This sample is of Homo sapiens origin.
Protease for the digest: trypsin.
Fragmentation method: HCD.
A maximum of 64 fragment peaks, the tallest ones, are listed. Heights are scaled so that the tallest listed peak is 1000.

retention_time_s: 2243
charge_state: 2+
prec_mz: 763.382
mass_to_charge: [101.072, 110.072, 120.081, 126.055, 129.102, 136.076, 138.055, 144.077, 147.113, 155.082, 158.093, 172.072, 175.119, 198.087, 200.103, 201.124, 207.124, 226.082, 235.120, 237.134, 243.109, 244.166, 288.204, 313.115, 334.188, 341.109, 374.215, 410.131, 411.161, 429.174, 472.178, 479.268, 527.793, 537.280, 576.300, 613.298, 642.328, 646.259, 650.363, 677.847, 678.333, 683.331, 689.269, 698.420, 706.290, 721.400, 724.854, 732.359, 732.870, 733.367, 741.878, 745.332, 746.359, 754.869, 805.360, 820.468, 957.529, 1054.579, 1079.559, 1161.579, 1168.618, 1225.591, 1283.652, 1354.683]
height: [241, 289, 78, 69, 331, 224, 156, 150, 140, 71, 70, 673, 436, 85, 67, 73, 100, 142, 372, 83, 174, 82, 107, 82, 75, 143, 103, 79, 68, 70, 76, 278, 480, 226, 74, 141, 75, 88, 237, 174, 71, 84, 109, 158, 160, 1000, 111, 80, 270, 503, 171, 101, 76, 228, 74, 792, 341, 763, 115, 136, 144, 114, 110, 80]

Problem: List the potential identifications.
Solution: (carb)-QADNPHVALYQAR
Probability correct: 0.99
Alternatives: nothing close

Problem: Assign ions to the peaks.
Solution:
mz,ion
721.400,y6
820.468,y7
1054.579,y9
172.072,b1
527.793,y9(2+)
175.119,y1
235.120,internal-PH
957.529,y8
110.072,immonium H
479.268,y8(2+)
101.072,immonium Q
650.363,y5
754.869,precursor-NH3(2+)
537.280,y4
136.076,immonium Y
677.847,y12(2+)
243.109,b2
706.290,b6
144.077,a1
1168.618,y10
341.109,b3-NH3
226.082,b2-NH3
1283.652,y11
689.269,b6-NH3
374.215,y3
207.124,internal-PH-CO
237.134,internal-HV
1354.683,y12
472.178,b4
334.188,internal-PHV
642.328,y11(2+)
805.360,b7
576.300,y10-NH3(2+)
158.093,y1-NH3
200.103,internal-QA

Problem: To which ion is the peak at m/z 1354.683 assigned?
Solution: The identity of the m/z 1354.683 peak is y12: the last 12 residues (ADNPHVALYQAR), charge 1+.

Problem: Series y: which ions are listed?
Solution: y1, y3, y4, y5, y6, y7, y8, y9, y10, y11 and y12.